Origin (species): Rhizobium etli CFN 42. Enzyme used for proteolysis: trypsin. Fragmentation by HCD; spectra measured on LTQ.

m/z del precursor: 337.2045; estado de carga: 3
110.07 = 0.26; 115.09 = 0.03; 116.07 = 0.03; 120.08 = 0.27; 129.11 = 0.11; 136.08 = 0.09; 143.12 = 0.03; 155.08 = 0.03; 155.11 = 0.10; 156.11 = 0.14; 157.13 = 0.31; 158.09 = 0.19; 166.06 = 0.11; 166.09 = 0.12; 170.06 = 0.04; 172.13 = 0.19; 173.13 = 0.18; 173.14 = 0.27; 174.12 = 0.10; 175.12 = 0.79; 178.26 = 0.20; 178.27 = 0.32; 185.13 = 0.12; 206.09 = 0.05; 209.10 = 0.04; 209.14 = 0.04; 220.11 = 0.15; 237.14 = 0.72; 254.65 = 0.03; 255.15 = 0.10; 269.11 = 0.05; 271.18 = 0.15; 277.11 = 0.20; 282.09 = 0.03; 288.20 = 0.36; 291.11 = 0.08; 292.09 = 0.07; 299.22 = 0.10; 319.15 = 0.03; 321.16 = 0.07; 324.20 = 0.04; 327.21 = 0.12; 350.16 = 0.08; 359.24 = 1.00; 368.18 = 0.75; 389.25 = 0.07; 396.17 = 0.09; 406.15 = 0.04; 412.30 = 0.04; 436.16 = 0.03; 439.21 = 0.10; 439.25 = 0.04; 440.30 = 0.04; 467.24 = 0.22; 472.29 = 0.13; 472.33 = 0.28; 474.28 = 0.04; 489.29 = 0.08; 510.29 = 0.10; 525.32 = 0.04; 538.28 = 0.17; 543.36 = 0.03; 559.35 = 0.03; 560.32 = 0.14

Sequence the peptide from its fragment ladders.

Neutral mass 1008.592 Da (precursor m/z 337.2045, 3+).

y series, reading in from the C-terminus, initial value water plus a proton (19.018):
y1 175.12: +156.10 = R
y2 288.20: +113.08 = L/I
y3 359.24: +71.04 = A
y4 472.33: +113.09 = L/I
y5 543.36: +71.03 = A
The gap from the last y ion to the whole peptide (MH+) is 466.24, which corresponds to a gap (residues unknown)

The b series is read from the N-terminus and starts from a proton (1.007):
b2 237.14: +236.13 = a mass that would fit H + V
b3 368.18: +131.04 = M
b4 467.24: +99.06 = V
b5 538.28: +71.04 = A

Putting the steps together: [236.13 Da]MVALALR. This is not a full sequence. I and L are not distinguished.

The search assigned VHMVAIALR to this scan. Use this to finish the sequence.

The gap of 236.13 is VH, calculated 236.127.
The peptide's calculated mass is 1008.590 Da.

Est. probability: 0.99
Ion assignments: 175.12 y1 | 288.20 y2 | 359.24 y3 | 472.33 y4 | 543.36 y5 | 237.14 b2 | 368.18 b3 | 467.24 b4 | 538.28 b5 | 158.09 y1-NH3 | 271.18 y2-NH3 | 350.16 b3-H2O | 209.14 a2 | 439.25 a4 | 510.29 a5 | 157.13 AI-CO internal | 185.13 AI internal | 269.11 HM internal | 439.21 HMVA internal | 110.07 Imm-H